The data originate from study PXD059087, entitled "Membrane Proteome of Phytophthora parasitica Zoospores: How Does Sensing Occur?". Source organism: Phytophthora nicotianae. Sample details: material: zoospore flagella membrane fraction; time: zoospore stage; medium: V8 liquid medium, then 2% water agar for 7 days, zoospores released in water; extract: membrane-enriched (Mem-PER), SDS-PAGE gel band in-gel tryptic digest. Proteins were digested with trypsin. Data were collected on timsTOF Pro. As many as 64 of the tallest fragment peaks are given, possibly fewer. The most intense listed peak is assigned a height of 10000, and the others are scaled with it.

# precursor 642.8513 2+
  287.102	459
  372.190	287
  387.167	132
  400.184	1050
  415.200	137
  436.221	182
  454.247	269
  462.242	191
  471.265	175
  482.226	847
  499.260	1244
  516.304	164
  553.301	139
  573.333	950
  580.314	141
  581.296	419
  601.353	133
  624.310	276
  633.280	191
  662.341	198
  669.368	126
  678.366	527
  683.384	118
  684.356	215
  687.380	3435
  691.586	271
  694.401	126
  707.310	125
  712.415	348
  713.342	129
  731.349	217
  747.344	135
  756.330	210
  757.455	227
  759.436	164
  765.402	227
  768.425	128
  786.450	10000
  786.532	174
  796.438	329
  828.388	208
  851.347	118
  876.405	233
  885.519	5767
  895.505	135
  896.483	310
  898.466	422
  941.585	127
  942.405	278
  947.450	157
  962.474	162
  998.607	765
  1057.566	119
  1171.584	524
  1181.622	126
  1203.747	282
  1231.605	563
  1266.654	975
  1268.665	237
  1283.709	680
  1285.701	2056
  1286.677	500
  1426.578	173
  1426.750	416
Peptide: DGNLVVNGEVIR
Confidence in the match: 99%
Modified residues: none; Formula: C54H93N17O19; Bonds covered: 6 of 11; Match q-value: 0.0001; Protein: Glyceraldehyde-3-phosphate dehydrogenase (AM588_10008980, A0A0W8DUZ4); Order not shown by the fragments: D1-N3, E9-R12
Peak identities: b3 (287.10) | a4 (372.19) | b4 (400.18) | b5-NH3 (482.23) | b5 (499.26) | y4 (516.30) | y5 (573.33) | b6-H2O (580.31) | b6-NH3 (581.30) | y6-H2O (669.37) | y6 (687.38) | y7-H2O (768.43) | y7 (786.45) | y8 (885.52) | y9 (998.61)